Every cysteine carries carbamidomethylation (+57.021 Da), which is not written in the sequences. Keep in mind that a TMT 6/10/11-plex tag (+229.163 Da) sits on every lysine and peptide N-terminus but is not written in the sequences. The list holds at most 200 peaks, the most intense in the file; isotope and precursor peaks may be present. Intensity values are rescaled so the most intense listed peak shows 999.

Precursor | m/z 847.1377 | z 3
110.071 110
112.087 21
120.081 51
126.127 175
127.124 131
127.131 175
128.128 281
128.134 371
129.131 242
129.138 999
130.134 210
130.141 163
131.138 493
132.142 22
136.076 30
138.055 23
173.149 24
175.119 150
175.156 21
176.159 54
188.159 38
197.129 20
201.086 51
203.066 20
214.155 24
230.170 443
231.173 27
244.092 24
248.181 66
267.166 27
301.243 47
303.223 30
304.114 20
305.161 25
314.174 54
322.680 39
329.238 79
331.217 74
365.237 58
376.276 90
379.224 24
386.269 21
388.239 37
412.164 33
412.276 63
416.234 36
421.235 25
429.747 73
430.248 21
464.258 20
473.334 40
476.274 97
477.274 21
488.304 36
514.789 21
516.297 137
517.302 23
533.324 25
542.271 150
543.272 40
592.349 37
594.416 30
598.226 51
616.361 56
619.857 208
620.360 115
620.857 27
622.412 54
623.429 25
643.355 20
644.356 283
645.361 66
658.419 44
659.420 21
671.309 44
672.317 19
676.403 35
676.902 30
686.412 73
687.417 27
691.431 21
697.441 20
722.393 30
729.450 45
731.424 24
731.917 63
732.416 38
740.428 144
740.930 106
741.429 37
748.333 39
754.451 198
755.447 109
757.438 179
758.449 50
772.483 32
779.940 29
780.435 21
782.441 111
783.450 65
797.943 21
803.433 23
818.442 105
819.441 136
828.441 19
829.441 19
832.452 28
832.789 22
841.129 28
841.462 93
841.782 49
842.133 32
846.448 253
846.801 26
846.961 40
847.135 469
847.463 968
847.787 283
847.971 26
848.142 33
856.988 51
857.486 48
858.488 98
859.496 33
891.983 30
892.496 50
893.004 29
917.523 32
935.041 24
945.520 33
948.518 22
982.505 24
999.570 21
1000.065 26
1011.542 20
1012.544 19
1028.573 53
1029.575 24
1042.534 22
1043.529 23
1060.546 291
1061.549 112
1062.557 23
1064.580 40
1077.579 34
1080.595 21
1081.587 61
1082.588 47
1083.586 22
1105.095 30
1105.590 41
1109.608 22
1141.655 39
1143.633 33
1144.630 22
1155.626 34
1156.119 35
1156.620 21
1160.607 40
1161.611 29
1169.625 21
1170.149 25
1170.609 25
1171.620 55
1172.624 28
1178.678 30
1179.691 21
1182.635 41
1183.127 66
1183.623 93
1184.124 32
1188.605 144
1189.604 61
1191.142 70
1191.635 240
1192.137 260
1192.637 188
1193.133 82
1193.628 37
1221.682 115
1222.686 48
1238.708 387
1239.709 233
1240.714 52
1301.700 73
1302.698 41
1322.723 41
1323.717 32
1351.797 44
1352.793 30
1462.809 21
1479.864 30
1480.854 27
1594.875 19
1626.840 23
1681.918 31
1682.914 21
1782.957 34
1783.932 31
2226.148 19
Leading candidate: TGQQLTSDQLPIKEGYFR (99%)
Modified residues: only the fixed ones
Bonds covered: 16 of 17
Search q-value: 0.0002
Residues whose order the peaks leave open: G15-Y16
Interpreted peaks: [(129.138, "reporter ion"), (847.463, "parent^3 13C"), (131.138, "reporter ion"), (847.135, "parent^3"), (230.170, "whole tag"), (1238.708, "y8"), (128.134, "reporter ion"), (1060.546, "b8"), (644.356, "b4"), (128.128, "reporter ion"), (129.131, "reporter ion"), (1239.709, "y8 13C"), (130.134, "reporter ion"), (619.857, "y8^2"), (757.438, "b5"), (127.131, "reporter ion"), (126.127, "reporter ion"), (130.141, "reporter ion"), (175.119, "y1"), (542.271, "y4"), (1188.605, "b9"), (740.428, "y10^2"), (516.297, "b3"), (127.124, "reporter ion"), (1221.682, "y8-NH3"), (620.360, "y8^2 13C"), (1061.549, "b8 13C"), (740.930, "y10^2 13C"), (858.488, "b6"), (841.462, "y12^2"), (331.217, "b1"), (1301.700, "b10"), (645.361, "b4 13C"), (731.917, "y10-NH3^2"), (1189.604, "b9 13C"), (616.361, "a4"), (1028.573, "y6"), (1240.714, "y8 13C2"), (120.081, "imm F"), (1222.686, "y8-NH3 13C"), (729.450, "a5"), (1351.797, "y9"), (671.309, "y5"), (1105.590, "y17^2 13C"), (1302.698, "b10 13C"), (543.272, "y4 13C"), (1160.607, "a9"), (1141.655, "y7"), (732.416, "y10-NH3^2 13C"), (741.429, "y10^2 13C2"), (388.239, "b2"), (488.304, "a3"), (676.403, "y9^2"), (1782.957, "y13"), (945.520, "b7"), (859.496, "b6 13C"), (917.523, "a7"), (1681.918, "y12"), (676.902, "y9^2 13C"), (1105.095, "y17^2"), (136.076, "imm Y"), (303.223, "a1"), (891.983, "y13^2"), (1479.864, "y10"), (1352.793, "y9 13C"), (1161.611, "a9 13C"), (841.129, "parent-H2O^3"), (832.452, "y12-H2O^2"), (231.173, "whole tag 13C"), (620.857, "y8^2 13C2"), (1000.065, "b14^2 13C"), (305.161, "y2-NH3"), (935.041, "b13^2"), (1029.575, "y6 13C"), (731.424, "y10-H2O^2"), (244.092, "internal DQ"), (1043.529, "b8-NH3"), (517.302, "b3 13C"), (1062.557, "b8 13C2"), (1042.534, "b8-H2O"), (132.142, "reporter ion 13C"), (1109.608, "b16^2"), (948.518, "y14^2"), (1682.914, "y12 13C"), (112.087, "imm R-NH3"), (514.789, "y6^2"), (999.570, "b14^2"), (797.943, "y11^2"), (697.441, "internal PIKE"), (304.114, "internal TSD"), (1011.542, "y6-NH3"), (203.066, "internal SD"), (1012.544, "y6-NH3 13C"), (672.317, "y5 13C"), (1594.875, "y11")]

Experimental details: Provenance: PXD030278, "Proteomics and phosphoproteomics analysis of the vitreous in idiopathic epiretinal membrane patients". The specimen is from Homo sapiens. Experimental condition: material: vitreous humor. The protease used was trypsin. Run on Orbitrap Exploris 480, fragmented with HCD.